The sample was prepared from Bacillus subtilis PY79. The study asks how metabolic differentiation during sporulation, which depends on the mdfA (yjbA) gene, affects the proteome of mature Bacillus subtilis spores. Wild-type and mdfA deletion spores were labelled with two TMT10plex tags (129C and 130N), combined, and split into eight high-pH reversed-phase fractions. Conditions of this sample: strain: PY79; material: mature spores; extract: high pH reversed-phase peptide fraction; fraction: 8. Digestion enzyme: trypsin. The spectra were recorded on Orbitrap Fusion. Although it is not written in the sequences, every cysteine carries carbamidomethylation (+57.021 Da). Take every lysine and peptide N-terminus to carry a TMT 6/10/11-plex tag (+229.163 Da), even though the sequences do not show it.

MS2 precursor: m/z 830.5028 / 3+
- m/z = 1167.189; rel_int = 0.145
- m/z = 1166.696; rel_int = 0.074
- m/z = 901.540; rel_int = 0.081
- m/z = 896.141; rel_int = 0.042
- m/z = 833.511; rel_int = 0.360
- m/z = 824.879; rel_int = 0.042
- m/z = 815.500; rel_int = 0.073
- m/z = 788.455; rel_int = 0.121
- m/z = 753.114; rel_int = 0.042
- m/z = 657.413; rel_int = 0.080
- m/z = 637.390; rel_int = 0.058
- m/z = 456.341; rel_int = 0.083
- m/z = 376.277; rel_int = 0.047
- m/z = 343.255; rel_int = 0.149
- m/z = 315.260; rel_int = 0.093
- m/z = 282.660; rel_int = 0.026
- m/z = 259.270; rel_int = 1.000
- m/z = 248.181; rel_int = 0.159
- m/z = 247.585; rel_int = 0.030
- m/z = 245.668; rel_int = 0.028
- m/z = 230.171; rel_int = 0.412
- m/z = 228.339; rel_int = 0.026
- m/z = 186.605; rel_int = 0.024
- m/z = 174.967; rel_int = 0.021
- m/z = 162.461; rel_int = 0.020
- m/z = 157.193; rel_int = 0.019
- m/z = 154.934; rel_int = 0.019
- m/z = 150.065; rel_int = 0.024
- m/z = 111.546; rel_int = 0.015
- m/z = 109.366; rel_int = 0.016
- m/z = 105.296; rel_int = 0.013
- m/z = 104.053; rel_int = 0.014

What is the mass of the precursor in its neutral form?
Evaluating 3 × (m/z − 1.00728) gives 2488.487 Da.

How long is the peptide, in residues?
17 residues in total.

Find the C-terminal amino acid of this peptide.
Lysine, symbol K.

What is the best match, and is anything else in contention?
IINSMLQAAAGKPVNFK
Probability correct: 0.99

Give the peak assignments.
{"104.053": "immonium M", "230.171": "whole tag", "315.260": "a1", "343.255": "b1", "376.277": "y1", "456.341": "b2", "637.390": "y3", "657.413": "b4", "788.455": "b5", "833.511": "y5", "901.540": "b6"}

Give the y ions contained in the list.
y1, y3 and y5.

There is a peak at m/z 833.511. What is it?
The signal at m/z 833.511 corresponds to y5, namely the last 5 residues (PVNFK), charge 1+.

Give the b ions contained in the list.
b1, b2, b4, b5 and b6.